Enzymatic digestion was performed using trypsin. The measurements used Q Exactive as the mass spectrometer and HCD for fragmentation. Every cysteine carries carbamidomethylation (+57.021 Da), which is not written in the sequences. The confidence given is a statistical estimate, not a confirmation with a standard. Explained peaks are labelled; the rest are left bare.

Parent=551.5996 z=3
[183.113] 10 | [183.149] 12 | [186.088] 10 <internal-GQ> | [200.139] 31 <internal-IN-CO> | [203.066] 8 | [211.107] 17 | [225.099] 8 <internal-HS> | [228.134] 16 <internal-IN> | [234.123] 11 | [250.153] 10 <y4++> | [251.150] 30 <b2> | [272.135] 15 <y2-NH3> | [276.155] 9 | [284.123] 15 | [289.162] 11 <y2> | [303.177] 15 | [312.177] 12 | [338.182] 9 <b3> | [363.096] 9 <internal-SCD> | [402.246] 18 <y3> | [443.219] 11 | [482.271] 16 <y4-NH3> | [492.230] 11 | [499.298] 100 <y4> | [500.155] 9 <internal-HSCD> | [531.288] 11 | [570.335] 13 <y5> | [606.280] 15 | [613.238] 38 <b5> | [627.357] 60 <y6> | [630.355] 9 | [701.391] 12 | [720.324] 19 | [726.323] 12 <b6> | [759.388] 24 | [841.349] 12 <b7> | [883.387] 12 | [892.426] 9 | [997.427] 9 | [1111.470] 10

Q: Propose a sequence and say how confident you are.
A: {"IHSCDLDGQGAPINR": 0.99}

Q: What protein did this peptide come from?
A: PH domain-containing protein (LMXM_25_2410, E9AXX5), residues 733 to 747.

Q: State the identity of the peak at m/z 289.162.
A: m/z 289.162 is assigned as y2, that is, the last 2 residues (NR), charge 1+.

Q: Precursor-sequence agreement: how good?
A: Calculation gives m/z 551.5985, hence an error of +2.0 ppm.

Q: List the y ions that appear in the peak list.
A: y2, y3, y4, y5 and y6.